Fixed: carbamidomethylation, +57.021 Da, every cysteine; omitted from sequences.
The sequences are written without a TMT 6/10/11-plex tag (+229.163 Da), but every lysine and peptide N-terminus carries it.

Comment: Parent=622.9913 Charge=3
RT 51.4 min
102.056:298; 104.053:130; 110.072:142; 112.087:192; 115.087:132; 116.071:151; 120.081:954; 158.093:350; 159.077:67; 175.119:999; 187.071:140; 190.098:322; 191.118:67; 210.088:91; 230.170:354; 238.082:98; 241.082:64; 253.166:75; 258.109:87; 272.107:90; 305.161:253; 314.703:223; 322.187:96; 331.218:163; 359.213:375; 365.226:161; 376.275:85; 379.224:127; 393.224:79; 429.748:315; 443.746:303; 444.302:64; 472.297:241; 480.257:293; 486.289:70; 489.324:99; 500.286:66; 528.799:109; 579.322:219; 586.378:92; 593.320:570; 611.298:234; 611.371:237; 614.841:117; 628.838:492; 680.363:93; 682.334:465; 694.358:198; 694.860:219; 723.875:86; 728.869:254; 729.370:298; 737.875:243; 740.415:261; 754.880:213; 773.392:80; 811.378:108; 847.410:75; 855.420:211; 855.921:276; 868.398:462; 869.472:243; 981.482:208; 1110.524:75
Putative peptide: ELREELGEAMSAFR (secure, 99%)
Modifications: only the fixed ones | Monoisotopic mass: 1865.9508 Da | Share of listed intensity explained: 76% | Bond coverage: 13 of 13 | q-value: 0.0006 | From protein: U8 snoRNA-decapping enzyme (Nudt16, Q6P3D0) | Protein positions: 76-89 | Precursor neutral mass: 1865.952 Da
Annotation:
immonium E	102.056
immonium M	104.053
immonium R-NH3	112.087
immonium F	120.081
y1-NH3	158.093
internal SA	159.077
y1	175.119
internal GE	187.071
tag ion	230.170
internal GEA	258.109
y2-NH3	305.161
b3^2+	314.703
y2	322.187
a1	331.218
b1	359.213
b4^2+	379.224
y3	393.224
b5^2+	443.746
a2	444.302
b2	472.297
y4	480.257
b6^2+	500.286
b7^2+	528.799
b8^2+	593.320
y5	611.298
b3-NH3	611.371
b9^2+	628.838
y6	682.334
b10^2+	694.358
b10^2+ iso1	694.860
b11-H2O^2+	728.869
b11-H2O^2+ iso1	729.370
b11^2+	737.875
b4-NH3	740.415
y13^2+	754.880
b12^2+	773.392
y7	811.378
y8	868.398
y9	981.482
y10	1110.524

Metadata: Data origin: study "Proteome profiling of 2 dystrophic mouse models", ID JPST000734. The sample under study is from Mus musculus. Recorded for this sample: strain: C57BL/6 background; material: tibialis anterior muscle; health: mixed: healthy and Duchenne muscular dystrophy models; time: 16 weeks of age; multiplexed genotypes: wild type, mdx, mdx52 (3 mice each); fraction: IEF fraction 44. Cleavage enzyme: trypsin. For these measurements the instrument was Q Exactive and fragmentation was done by HCD.